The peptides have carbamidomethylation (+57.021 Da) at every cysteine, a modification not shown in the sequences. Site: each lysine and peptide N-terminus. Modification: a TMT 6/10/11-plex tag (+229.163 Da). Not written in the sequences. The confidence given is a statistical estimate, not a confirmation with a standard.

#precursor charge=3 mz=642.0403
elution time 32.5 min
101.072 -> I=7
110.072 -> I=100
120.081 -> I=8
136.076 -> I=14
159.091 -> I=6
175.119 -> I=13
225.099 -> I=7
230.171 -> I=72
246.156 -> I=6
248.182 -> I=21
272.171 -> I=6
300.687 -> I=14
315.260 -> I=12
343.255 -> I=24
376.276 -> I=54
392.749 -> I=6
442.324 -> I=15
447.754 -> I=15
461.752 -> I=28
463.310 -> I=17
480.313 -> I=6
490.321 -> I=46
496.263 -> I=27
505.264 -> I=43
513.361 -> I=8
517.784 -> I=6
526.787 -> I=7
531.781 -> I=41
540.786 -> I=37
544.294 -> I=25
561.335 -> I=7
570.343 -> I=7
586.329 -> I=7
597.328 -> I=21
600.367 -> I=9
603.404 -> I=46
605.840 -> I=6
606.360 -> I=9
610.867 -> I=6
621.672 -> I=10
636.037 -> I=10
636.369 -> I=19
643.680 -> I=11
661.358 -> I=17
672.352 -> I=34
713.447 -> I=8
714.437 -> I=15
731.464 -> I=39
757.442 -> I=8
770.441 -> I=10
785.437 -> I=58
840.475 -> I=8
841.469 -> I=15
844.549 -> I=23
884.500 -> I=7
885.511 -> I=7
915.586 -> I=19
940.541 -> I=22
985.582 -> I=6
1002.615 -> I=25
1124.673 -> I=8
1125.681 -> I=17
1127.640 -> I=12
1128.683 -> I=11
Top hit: AQDQLHSALQLNK (0.99)
Elemental formula: C78[13C]8H144N22[15N]2O25 | Monoisotopic mass: 1923.0944 Da | Explained intensity: 69% | Protein match: BBSome complex member BBS4 (Bbs4, A0A8I6AHB5) | Neutral mass: 1923.099 Da | Order not fixed by the main ion series: A1-D3
Peak identities: 101.072 imm Q; 110.072 imm H; 225.099 internal HS; 230.171 cleaved tag; 376.276 y1; 461.752 b6^2; 490.321 y2; 496.263 b7-H2O^2; 505.264 b7^2; 531.781 b8-H2O^2; 540.786 b8^2; 544.294 b3; 561.335 y8-H2O^2; 570.343 y8^2; 597.328 b9^2; 603.404 y3; 636.037 prec-H2O^3; 636.369 prec-NH3^3; 661.358 b10^2; 672.352 b4; 713.447 y4-H2O; 714.437 y4-NH3; 731.464 y4; 757.442 a5; 785.437 b5; 844.549 y5; 915.586 y6; 985.582 y7-NH3; 1002.615 y7

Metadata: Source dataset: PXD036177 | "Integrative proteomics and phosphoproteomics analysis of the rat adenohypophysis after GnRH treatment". The specimen is from Rattus norvegicus. Experimental condition: material: adenohypophysis; multiplexed conditions: negative control and GnRH (gonadorelin) treated. The enzyme used for digestion was trypsin. The instrument in this experiment was Q Exactive HF; ions were fragmented by HCD.